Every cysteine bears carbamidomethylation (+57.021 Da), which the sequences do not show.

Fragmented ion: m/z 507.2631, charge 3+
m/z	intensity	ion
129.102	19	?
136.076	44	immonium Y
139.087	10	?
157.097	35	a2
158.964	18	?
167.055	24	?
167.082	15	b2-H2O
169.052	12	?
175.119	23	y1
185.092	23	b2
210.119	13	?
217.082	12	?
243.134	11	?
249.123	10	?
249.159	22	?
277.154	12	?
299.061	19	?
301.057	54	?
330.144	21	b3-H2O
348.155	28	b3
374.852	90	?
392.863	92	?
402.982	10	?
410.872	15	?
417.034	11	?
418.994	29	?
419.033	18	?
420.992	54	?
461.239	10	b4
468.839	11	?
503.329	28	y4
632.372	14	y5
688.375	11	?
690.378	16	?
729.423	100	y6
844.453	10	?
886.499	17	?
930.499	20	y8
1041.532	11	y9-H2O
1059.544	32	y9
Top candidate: [+26.0157]-ASYIESNPETVKR
Est. probability: 85%
Alternatives: -
Modified residues: an acetaldehyde adduct on the N-terminus
Bonds covered: 8 of 12
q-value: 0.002
Protein: ABC uptake transporter, substrate-binding protein (NVIE_028050, A0A060HUG7)
Protein positions: 239-251
Protein's organism: Nitrososphaera viennensis
Residues the ladder does not order: A1-S2, S6-N7, T10-K12

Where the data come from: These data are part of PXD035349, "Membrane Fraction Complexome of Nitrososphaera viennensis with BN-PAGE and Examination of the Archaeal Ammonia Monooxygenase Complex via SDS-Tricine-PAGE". Sample organism: Nitrososphaera viennensis EN76. The study characterises the membrane protein complexes of the ammonia-oxidizing archaeon Nitrososphaera viennensis to determine the subunit composition of the ammonia monooxygenase (AMO) complex. Membrane proteins from bioreactor-grown cells were separated by blue native PAGE, and gel bands were analysed by proteomics. The main AMO band was further resolved by SDS-Tricine-PAGE, and an AmoC band was digested with trypsin, chymotrypsin or GluC to distinguish AmoC homologs. Experimental condition: strain: EN76; material: membrane fraction; medium: freshwater medium with ammonium chloride and pyruvate; setting: continuous bioreactor culture; extract: n-dodecyl-beta-D-maltoside solubilised membrane proteins, gel bands. enzyme=trypsin. Spectra from Q Exactive HF. Where isotope peaks gave a fragment's charge, it was converted to its singly charged m/z.